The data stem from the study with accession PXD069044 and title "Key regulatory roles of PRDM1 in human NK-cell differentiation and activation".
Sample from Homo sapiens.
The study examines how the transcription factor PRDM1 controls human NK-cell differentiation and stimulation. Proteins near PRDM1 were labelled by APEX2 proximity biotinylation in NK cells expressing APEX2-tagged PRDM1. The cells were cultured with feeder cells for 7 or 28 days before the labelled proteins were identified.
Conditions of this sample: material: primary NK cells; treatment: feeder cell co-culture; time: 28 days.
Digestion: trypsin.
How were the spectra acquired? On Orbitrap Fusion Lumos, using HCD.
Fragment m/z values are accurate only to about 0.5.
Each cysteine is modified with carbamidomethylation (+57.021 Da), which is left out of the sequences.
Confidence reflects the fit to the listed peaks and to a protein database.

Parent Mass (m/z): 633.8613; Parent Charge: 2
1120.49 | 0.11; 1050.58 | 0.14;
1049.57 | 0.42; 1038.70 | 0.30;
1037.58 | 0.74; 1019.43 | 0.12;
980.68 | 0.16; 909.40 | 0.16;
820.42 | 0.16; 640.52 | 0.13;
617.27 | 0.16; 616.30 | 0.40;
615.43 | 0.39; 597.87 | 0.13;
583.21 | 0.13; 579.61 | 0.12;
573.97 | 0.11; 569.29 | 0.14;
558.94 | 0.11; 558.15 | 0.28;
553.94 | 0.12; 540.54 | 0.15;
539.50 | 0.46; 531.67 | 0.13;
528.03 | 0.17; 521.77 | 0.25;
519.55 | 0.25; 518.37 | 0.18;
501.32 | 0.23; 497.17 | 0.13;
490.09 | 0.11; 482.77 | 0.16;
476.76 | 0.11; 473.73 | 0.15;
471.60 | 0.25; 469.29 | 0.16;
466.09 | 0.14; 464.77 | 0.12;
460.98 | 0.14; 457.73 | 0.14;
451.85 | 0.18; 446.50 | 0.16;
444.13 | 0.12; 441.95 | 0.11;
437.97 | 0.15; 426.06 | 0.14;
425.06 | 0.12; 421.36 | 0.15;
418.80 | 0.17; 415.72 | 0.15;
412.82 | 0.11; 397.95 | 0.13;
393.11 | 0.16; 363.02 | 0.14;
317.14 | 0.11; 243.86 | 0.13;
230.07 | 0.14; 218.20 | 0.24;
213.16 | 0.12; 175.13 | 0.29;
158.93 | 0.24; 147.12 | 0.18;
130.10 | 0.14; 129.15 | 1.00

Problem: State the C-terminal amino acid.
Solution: K, lysine.

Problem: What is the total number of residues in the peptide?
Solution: It contains 12 residues.

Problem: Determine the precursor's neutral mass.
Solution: Applying (m/z − 1.00728) × 2 yields 1265.708 Da.

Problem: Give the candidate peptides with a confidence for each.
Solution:
* TKGPSRPPLDAK - 99%

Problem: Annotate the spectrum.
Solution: 129.15 [y1-H2O], 147.12 [y1], 213.16 [b2-NH3], 218.20 [y2], 230.07 [b2], 519.55 [y10++], 640.52 [y6], 980.68 [y9], 1037.58 [y10], 1038.70 [y10 iso1], 1049.57 [b10], 1050.58 [b10 iso1]

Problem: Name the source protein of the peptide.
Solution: DNA dC->dU-editing enzyme APOBEC-3G (APOBEC3G, Q9HC16), residues 41 to 52.